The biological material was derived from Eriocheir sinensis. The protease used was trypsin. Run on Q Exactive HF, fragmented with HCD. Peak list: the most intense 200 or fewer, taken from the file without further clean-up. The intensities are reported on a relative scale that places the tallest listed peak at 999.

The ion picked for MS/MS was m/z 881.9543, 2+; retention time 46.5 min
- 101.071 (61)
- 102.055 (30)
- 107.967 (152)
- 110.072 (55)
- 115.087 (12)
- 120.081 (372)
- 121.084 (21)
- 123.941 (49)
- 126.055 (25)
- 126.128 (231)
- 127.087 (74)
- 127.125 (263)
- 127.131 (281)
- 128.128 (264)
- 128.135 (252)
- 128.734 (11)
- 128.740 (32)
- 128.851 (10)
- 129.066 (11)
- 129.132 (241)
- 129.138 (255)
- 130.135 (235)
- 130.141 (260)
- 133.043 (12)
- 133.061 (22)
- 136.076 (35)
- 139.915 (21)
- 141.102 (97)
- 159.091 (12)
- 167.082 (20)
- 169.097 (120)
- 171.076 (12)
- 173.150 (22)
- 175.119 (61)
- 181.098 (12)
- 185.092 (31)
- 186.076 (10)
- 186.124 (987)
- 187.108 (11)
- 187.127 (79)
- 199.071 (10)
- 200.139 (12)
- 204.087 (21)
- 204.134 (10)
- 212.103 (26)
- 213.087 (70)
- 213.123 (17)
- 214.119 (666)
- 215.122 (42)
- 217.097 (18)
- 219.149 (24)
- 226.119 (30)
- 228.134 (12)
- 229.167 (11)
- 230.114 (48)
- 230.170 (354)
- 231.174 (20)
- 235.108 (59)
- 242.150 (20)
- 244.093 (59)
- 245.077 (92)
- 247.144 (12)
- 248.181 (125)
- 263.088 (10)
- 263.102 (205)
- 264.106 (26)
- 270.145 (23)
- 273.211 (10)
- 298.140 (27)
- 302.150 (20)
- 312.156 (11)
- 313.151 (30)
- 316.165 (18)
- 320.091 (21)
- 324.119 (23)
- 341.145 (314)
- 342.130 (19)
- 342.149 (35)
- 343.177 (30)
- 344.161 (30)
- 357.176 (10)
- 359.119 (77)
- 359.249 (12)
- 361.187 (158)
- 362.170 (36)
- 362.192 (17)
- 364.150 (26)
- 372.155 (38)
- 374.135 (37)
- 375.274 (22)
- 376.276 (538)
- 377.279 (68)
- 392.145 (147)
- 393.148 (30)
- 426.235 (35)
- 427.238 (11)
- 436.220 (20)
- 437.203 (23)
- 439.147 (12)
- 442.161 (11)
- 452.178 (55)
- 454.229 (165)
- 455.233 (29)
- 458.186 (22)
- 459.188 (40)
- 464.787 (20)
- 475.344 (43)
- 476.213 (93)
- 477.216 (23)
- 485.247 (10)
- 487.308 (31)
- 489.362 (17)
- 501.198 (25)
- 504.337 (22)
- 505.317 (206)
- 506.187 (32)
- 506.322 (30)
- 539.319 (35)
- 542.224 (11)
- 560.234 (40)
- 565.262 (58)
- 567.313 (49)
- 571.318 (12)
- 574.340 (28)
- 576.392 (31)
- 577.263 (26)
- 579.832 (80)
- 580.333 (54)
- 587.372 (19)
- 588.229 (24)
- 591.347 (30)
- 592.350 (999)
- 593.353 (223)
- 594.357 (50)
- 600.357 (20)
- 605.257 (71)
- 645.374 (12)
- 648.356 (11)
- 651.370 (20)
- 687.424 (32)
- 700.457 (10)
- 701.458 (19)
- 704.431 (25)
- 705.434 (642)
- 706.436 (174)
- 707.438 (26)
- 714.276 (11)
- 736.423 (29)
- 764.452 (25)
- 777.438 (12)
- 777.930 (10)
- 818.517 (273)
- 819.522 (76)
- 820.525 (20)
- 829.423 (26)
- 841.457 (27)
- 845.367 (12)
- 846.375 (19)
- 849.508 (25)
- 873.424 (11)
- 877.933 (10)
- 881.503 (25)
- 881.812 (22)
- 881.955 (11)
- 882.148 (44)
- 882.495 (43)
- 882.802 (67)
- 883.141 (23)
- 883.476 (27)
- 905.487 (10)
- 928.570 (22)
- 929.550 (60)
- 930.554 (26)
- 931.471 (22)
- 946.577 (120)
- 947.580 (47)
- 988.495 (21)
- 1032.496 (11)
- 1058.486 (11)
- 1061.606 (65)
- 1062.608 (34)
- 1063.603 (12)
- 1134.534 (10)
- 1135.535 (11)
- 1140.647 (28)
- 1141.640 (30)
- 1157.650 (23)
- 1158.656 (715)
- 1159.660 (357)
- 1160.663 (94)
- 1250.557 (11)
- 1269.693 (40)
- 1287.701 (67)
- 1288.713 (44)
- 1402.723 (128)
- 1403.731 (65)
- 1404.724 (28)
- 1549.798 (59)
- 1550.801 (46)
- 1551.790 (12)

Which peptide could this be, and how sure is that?
NVFDEPDQLISEK(+229.16)
Certainty: 0.99

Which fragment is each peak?
| m/z | ion |
|---|---|
| 592.350 | y3 |
| 186.124 | a2 |
| 1158.656 | y8 |
| 214.119 | b2 |
| 705.434 | y4 |
| 376.276 | y1 |
| 120.081 | Imm-F |
| 1159.660 | y8 M+1 |
| 230.170 | intact tag |
| 341.145 | int. PDQ |
| 127.131 | tag reporter |
| 818.517 | y5 |
| 128.128 | tag reporter |
| 127.125 | tag reporter |
| 130.141 | tag reporter |
| 129.138 | tag reporter |
| 128.135 | tag reporter |
| 129.132 | tag reporter |
| 130.135 | tag reporter |
| 126.128 | tag reporter |
| 593.353 | y3 M+1 |
| 505.317 | y2 |
| 263.102 | int. FD |
| 706.436 | y4 M+1 |
| 454.229 | int. PDQL |
| 361.187 | b3 |
| 392.145 | int. FDE |
| 1402.723 | y10 |
| 946.577 | y6 |
| 1160.663 | y8 M+2 |
| 476.213 | b4 |
| 245.077 | int. DE |
| 579.832 | y8++ |
| 187.127 | a2 M+1 |
| 819.522 | y5 M+1 |
| 605.257 | b5 |
| 213.087 | int. PD |
| 377.279 | y1 M+1 |
| 1287.701 | y9 |
| 1403.731 | y10 M+1 |
| 1061.606 | y7 |
| 101.071 | Imm-Q |
| 929.550 | y6-NH3 |
| 1549.798 | y11 |
| 235.108 | int. FD-CO |
| 244.093 | int. DQ |
| 580.333 | y8++ M+1 |
| 594.357 | y3 M+2 |
| 567.313 | int. PDQLI |
| 947.580 | y6 M+1 |
| 1550.801 | y11 M+1 |
| 1288.713 | y9 M+1 |
| 215.122 | b2 M+1 |
| 459.188 | b4-NH3 |
| 1269.693 | y9-H2O |
| 374.135 | int. FDE-H2O |
| 362.170 | int. VFD |
| 342.149 | int. PDQ M+1 |
| 1062.608 | y7 M+1 |
| 687.424 | y4-H2O |
| 185.092 | int. PD-CO |
| 487.308 | y2-H2O |
| 393.148 | int. FDE M+1 |
| 506.322 | y2 M+1 |
| 343.177 | b3-H2O |
| 102.055 | Imm-E |
| 1141.640 | y8-NH3 |
| 344.161 | b3-NH3 |
| 455.233 | int. PDQL M+1 |
| 1140.647 | y8-H2O |
| 574.340 | y3-H2O |
| 1404.724 | y10 M+2 |
| 930.554 | y6-NH3 M+1 |
| 264.106 | int. FD M+1 |
| 577.263 | a5 |
| 707.438 | y4 M+2 |
| 219.149 | int. VF-CO |
| 588.229 | b5-NH3 |
| 477.216 | b4 M+1 |
| 324.119 | int. DEP-H2O |
| 928.570 | y6-H2O |
| 121.084 | Imm-F M+1 |
| 242.150 | int. QL |
| 820.525 | y5 M+2 |
| 231.174 | intact tag M+1 |
| 464.787 | y6-H2O++ |
| 342.130 | int. DEP |
| 362.192 | b3 M+1 |
| 1063.603 | y7 M+2 |
| 571.318 | y8-NH3++ |
| 247.144 | int. VF |
| 359.249 | y1-NH3 |
| 1058.486 | b9 |
| 881.955 | p++ |
| 357.176 | int. DQL |

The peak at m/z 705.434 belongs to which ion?
The ion y4 gives the peak at m/z 705.434; it corresponds to the last 4 residues (ISEK), charge 1+.

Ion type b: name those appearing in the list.
b2, b3, b4, b5 and b9.

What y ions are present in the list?
y1, y2, y3, y4, y5, y6, y7, y8, y9, y10 and y11.

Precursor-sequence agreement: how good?
The m/z should be 881.9567 in theory, so the error is -2.7 ppm.